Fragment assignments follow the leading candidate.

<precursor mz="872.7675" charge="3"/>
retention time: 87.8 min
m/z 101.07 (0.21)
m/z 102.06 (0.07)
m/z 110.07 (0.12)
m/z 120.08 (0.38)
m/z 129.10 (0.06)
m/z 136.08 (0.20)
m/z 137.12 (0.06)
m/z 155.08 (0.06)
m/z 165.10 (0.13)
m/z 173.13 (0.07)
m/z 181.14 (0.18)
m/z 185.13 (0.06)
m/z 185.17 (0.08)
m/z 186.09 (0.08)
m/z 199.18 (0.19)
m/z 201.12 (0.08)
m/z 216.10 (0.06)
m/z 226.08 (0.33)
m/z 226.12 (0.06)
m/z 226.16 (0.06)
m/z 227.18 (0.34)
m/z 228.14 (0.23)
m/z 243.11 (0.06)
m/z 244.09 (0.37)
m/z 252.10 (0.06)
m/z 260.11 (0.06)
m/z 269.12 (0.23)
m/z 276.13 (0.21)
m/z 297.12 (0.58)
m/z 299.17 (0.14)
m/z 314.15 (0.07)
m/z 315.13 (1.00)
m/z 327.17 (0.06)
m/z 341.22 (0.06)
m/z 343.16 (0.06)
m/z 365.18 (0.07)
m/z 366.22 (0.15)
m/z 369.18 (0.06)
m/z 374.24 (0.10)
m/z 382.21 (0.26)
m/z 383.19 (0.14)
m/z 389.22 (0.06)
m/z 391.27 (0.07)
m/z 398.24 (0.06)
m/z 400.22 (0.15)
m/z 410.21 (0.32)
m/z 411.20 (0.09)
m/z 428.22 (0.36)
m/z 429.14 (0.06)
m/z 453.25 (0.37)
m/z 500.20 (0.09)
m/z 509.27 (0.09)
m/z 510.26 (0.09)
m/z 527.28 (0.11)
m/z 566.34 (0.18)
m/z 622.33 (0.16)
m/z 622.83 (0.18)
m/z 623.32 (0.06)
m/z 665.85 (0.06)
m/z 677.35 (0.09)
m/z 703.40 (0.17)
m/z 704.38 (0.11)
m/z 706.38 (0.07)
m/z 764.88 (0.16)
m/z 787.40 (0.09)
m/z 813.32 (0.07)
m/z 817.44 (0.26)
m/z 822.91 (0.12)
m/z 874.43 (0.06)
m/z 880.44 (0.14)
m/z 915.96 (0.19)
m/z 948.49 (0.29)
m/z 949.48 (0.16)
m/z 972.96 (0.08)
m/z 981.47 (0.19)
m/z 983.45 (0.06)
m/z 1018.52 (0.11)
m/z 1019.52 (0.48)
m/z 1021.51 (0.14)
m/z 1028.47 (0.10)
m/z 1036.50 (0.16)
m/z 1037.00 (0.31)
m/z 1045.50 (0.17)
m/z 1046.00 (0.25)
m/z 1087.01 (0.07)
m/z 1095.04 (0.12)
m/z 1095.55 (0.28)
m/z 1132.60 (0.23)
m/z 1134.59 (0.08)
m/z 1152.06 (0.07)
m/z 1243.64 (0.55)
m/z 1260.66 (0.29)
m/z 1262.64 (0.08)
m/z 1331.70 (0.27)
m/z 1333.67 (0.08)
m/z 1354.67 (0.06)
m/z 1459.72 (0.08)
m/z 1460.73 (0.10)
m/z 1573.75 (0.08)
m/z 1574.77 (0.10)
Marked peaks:
181.14 y1
366.22 y3
453.25 y4
566.34 y5
703.40 y6
817.44 y7
948.49 y8
1019.52 y9
510.26 y9++
1132.60 y10
1260.66 y11
1331.70 y12
787.40 y14++
880.44 y16++
915.96 y17++
981.47 y18++
1045.50 y19++
1095.04 y20++
244.09 b2
315.13 b3
428.22 b4
527.28 b5
400.22 y7-H2O++
1243.64 y11-NH3
622.33 y11-NH3++
972.96 y18-NH3++
1036.50 y19-H2O++
226.08 b2-H2O
297.12 b3-H2O
410.21 b4-H2O
509.27 b5-H2O
102.06 a1
216.10 a2
173.13 internal LS-CO
185.13 internal AL
186.09 internal NA
201.12 internal LS
228.14 internal VQ
243.11 internal NQ
260.11 internal QM
299.17 internal NAL
314.15 internal ANQ
341.22 internal LVQ
398.24 internal NALV
101.07 imm(Q)
110.07 imm(H)
622.83 y11-NH3++ 13C
1037.00 y19-H2O++ 13C
1046.00 y19++ 13C
1095.55 y20++ 13C
Shortlist:
1) ENALVQMADANQAQLAMNHLSGQR[Label:13C(6)] [99%]
Mods: a heavy SILAC label on R24
Molecular formula: C100[13C]6H176N36O37S2
Calculated monoisotopic mass: 2615.2640 Da
Intensity explained: 66%
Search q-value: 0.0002
Organism: Homo sapiens
Neutral mass: 2615.281 Da
Residues the ladder does not order: E1-N2, D9-A10, N11-Q12, G22-Q23

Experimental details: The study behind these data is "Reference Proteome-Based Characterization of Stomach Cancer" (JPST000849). Species sampled: Homo sapiens. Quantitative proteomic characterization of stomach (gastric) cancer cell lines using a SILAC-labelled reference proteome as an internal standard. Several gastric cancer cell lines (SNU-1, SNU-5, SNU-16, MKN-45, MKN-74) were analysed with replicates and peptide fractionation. Conditions of this sample: strain: SNU-16; material: cells; health: stomach cancer; fraction: fraction 6. Enzyme: trypsin. Instrument: Q Exactive (fragmentation by HCD).